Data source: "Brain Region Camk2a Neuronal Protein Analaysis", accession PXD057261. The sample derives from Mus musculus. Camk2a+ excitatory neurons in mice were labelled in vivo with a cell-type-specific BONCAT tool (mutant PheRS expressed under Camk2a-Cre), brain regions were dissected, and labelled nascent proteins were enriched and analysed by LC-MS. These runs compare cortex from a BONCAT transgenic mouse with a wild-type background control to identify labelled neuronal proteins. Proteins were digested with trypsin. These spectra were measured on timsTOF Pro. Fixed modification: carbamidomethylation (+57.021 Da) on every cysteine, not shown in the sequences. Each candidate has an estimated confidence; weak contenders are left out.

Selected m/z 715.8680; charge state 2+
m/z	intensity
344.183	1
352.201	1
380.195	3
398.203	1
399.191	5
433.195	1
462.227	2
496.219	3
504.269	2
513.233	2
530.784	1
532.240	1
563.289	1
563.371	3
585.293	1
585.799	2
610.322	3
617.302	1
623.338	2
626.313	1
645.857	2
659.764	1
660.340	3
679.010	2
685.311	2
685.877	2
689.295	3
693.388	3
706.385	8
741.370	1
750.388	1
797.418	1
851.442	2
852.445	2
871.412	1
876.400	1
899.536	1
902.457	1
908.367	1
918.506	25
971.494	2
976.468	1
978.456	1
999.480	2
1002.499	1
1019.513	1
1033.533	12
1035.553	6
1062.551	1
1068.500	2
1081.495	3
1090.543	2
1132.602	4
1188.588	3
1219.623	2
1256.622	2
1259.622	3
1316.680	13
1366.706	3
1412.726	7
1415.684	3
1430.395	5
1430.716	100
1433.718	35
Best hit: GGPSVDPEELFRK [99%]
Mods: none
Formula: C63H99N17O21
Calculated mass: 1429.7201 Da
Share of listed intensity explained: 23%
Observed mass: 1429.721 Da
Residues whose order the peaks leave open: P7-E9, L10-K13
Fragment matches: 380.195 b5-H2O; 398.203 b5; 399.191 int(PSVD); 513.233 b6; 563.371 y4; 610.322 y10(2+); 918.506 y7; 1033.533 y8; 1132.602 y9; 1219.623 y10; 1316.680 y11